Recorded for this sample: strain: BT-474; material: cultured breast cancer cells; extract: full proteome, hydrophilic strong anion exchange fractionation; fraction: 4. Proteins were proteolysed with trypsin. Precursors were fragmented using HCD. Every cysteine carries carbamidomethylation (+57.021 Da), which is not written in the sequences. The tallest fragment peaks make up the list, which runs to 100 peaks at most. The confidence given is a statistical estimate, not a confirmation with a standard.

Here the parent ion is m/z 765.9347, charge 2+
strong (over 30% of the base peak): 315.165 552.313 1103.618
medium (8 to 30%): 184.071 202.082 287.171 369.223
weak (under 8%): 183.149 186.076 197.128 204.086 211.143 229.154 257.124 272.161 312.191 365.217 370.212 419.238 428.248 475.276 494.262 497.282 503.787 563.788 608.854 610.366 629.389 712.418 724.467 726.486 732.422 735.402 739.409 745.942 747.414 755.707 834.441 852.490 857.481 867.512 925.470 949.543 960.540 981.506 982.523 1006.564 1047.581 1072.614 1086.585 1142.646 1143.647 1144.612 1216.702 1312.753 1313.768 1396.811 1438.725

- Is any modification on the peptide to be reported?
  Yes, carbamylation on the N-terminus.

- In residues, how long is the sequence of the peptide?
  A total of 14 residues.

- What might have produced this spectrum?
  [Carbamyl]-SALLPGPLELQPPR
Probability correct: 99%

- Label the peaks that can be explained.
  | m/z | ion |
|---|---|
| 1103.618 | y10 |
| 315.165 | b3 |
| 552.313 | y10 2+ |
| 287.171 | a3 |
| 202.082 | b2 |
| 184.071 | b2-H2O |
| 369.223 | y3 |
| 1006.564 | y9 |
| 428.248 | b4 |
| 475.276 | y8 2+ |
| 949.543 | y8 |
| 1216.702 | y11 |
| 608.854 | y11 2+ |
| 610.366 | y5 |
| 739.409 | y6 |
| 497.282 | y4 |
| 503.787 | y9 2+ |
| 1312.753 | y12-NH3 |
| 494.262 | internal-PGPLE |
| 183.149 | internal-LP-CO |
| 211.143 | internal-LP |
| 852.490 | y7 |
| 1086.585 | y10-NH3 |
| 365.217 | internal-LPGP |